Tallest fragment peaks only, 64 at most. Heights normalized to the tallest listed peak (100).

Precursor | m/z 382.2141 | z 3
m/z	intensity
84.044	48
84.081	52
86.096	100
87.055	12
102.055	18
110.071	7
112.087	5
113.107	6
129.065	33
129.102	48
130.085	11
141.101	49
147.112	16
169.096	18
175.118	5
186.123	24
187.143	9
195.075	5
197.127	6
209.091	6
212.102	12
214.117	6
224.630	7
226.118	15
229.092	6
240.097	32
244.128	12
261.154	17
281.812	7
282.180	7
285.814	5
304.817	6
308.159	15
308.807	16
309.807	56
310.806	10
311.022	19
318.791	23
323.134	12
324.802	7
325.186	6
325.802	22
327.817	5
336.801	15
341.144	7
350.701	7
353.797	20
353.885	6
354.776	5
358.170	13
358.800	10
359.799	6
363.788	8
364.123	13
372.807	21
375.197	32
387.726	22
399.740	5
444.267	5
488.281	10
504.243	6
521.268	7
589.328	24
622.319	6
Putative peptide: EQIK(+57.02)TLNNK (0.90)
Calculated mass: 1143.6248 Da; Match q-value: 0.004; Precursor neutral mass: 1143.620 Da
Peak annotations: 84.044 [immonium E-H2O], 84.081 [immonium K-NH3], 86.096 [immonium L/I], 87.055 [immonium N], 102.055 [a1], 129.102 [y1-H2O], 130.085 [y1-NH3], 147.112 [y1], 240.097 [b2-H2O], 244.128 [y2-NH3], 261.154 [y2], 358.170 [y3-NH3], 375.197 [y3], 387.726 [y6²⁺], 444.267 [y7²⁺], 488.281 [y4], 589.328 [y5]

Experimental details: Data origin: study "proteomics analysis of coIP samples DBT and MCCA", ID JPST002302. The sample analysed here came from Mus musculus. Sample conditions: treatment: anti-DBT antibody pull-down. The sample was digested using trypsin. The peptide ions were fragmented by HCD; the mass spectrometer was Q Exactive.